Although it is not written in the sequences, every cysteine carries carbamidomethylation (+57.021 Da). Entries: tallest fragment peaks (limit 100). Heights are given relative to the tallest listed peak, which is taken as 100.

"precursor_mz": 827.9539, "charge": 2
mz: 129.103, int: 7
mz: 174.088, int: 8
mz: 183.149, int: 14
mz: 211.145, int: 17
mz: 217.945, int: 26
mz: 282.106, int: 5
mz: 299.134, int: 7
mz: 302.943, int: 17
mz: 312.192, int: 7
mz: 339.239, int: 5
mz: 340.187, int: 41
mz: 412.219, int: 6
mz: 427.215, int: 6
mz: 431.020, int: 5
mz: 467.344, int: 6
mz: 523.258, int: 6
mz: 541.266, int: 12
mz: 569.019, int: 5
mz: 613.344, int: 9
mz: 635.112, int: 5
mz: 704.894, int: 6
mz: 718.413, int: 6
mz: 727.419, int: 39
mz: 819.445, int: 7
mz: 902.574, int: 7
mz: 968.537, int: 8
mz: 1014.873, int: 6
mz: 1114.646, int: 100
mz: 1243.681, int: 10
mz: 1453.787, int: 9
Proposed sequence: NSPLEPDTSTPLKKK
Assignment confidence: fairly high
Mods: none
Mass error: -0.3 ppm
Intensity explained: 77%
Bond coverage: 5 of 14
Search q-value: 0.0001
Stretches of unproven order: N1-S2, P6-D7, T8-K15
Annotated peaks:
  129.103 y1-H2O
  174.088 a2
  183.149 int. PL-CO
  211.145 int. PL
  282.106 b3-NH3
  299.134 b3
  312.192 int. TPL
  339.239 int. PLK
  340.187 int. PLE
  412.219 b4
  427.215 int. SPLE
  523.258 b5-H2O
  541.266 b5
  613.344 y11-H2O 2+
  718.413 y13-H2O 2+
  727.419 y13 2+
  819.445 precursor-NH3 2+
  902.574 y8
  1114.646 y10
  1243.681 y11

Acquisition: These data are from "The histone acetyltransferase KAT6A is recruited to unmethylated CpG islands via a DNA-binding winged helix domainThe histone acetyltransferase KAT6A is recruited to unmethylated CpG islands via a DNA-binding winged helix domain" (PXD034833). Species sampled: Homo sapiens. The sample: strain: HEK293; material: cells; extract: FLAG immunoprecipitation. Proteolysis: trypsin. How were the spectra acquired? On Q Exactive HF, using HCD.